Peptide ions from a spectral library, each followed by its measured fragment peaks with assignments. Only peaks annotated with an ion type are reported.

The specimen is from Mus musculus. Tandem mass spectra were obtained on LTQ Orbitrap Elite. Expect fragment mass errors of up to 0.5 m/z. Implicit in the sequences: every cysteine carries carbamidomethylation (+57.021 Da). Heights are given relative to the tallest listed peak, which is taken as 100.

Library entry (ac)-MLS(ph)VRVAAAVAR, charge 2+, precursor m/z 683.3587
[
[1093.58, 27] (b(11)-H3PO4+);
[1023.59, 57] (b(10)-H3PO4+ isotope);
[1022.57, 100] (b(10)-H3PO4+);
[657.10, 16] (y(7)+);
[547.43, 17] (b(11)-H3PO4++);
[345.10, 64] (y(3)+);
[246.02, 14] (y(2)+)
]
Assignment confidence: confident, 98%